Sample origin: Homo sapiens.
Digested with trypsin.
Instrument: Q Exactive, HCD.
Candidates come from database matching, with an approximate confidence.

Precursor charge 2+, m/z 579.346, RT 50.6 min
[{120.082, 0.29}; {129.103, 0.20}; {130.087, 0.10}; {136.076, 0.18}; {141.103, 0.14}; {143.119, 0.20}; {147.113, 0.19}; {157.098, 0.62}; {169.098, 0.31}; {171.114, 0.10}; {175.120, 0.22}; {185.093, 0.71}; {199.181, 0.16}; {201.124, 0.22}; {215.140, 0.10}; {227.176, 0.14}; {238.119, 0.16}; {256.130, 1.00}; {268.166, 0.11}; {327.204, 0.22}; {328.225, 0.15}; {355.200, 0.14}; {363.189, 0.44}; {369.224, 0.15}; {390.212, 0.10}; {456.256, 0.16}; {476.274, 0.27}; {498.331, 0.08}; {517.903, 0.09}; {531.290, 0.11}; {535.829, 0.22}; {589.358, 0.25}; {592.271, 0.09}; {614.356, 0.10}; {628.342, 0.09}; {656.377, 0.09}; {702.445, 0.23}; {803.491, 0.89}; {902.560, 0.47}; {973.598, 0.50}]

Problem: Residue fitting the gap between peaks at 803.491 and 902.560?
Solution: Taking the difference yields 99.069, in agreement with valine (V), residue mass 99.068.

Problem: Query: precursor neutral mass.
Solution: A neutral mass of 1156.677 Da follows from (m/z − 1.00728) × 2.

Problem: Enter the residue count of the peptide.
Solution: 11 residues in total.

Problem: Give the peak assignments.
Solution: 147.113 is y1 +K; 363.189 is y3 +SE; 476.274 is y4 +I; 589.358 is y5 +L; 702.445 is y6 +L; 803.491 is y7 +T; 902.560 is y8 +V; 973.598 is y9 +A; 535.829 is y10^2+ +P; 185.093 is b2 +SP; 256.130 is b3 +A; 355.200 is b4 +V; 129.103 is y1-H2O; 130.087 is y1-NH3; 238.119 is b3-H2O; 157.098 is a2; 327.204 is a4; 141.103 is internal-PA-CO; 143.119 is internal-AV-CO; 169.098 is internal-PA; 171.114 is internal-AV; 199.181 is internal-LL-CO; 201.124 is internal-VT; 215.140 is internal-TL; 227.176 is internal-LL; 268.166 is internal-PAV; 328.225 is internal-TLL

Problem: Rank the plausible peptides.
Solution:
1) SPAVTLLISEK | almost certain, 99%

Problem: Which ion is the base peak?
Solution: The peak at m/z 256.130 comes from b3, that is, the first 3 residues (SPA), charge 1+.

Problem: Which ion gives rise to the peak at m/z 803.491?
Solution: That peak, m/z 803.491, is y7: the last 7 residues (TLLISEK), charge 1+.

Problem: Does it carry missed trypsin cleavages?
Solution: No, none.

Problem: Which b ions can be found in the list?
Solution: b2, b3 and b4.